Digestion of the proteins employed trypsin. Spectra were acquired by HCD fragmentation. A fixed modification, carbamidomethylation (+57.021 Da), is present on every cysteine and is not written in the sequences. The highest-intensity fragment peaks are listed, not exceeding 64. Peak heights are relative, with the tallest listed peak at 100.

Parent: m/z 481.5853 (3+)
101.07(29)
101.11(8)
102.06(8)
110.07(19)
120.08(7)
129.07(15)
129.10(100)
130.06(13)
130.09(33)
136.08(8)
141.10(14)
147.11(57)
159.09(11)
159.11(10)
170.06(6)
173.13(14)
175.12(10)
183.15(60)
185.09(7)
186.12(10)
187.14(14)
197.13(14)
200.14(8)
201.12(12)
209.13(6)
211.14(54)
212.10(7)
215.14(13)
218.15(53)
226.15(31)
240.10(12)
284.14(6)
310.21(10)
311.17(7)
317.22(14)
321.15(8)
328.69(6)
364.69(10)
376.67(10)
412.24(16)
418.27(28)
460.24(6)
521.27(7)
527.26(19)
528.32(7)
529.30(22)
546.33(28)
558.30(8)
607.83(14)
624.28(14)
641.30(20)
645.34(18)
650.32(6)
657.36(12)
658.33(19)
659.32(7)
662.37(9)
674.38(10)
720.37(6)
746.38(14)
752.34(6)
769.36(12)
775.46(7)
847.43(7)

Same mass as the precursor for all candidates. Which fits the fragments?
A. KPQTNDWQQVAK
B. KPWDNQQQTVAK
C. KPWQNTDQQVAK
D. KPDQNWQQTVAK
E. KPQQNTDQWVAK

The answer is KPWDNQQQTVAK, option B.

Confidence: firm, 99%
Peak identities: 147.11 [y1+], 218.15 [y2+], 317.22 [y3+], 159.11 [y3++], 418.27 [y4+], 546.33 [y5+], 674.38 [y6+], 226.15 [b2+], 412.24 [b3+], 527.26 [b4+], 641.30 [b5+], 321.15 [b5++], 769.36 [b6+], 129.10 [y1-H2O+], 130.09 [y1-NH3+], 200.14 [y2-H2O+], 201.12 [y2-NH3+], 528.32 [y5-H2O+], 529.30 [y5-NH3+], 657.36 [y6-NH3+], 328.69 [y6-H2O++], 209.13 [b2-NH3+], 624.28 [b5-NH3+], 752.34 [b6-NH3+], 376.67 [b6-NH3++], 101.11 [a1+], 284.14 [int(PW)], 101.07 [imm. Q], 159.09 [imm. W]